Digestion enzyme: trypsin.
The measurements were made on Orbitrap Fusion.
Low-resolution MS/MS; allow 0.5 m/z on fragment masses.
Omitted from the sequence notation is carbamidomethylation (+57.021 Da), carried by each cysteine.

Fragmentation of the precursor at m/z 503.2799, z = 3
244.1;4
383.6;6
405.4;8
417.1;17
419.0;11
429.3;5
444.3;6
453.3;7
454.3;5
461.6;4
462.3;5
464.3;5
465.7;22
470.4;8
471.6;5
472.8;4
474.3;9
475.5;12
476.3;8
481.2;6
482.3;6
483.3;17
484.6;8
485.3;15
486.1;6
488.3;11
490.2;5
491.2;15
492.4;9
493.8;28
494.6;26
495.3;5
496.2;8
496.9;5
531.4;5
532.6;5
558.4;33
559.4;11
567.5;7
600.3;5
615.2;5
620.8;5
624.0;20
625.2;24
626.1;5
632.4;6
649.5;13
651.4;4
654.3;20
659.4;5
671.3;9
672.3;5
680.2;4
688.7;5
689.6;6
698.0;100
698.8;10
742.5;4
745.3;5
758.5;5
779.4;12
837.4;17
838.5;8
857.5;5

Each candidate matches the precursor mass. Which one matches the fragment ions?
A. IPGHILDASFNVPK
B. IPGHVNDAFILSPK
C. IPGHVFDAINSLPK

C; IPGHVFDAINSLPK.

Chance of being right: 0.99
Matched peaks:
ion	m/z
y2	244.1
y8++	429.3
y4	444.3
y13+++	465.7
y9-H2O++	493.8
y5	558.4
y5 isotope	559.4
y11++	620.8
b12-H2O++	624.0
y12++	649.5
b6	651.4
y6-NH3	654.3
y6	671.3
y6 isotope	672.3
y13++	698.0
y7	742.5
b8	837.4
b8 isotope	838.5
y8	857.5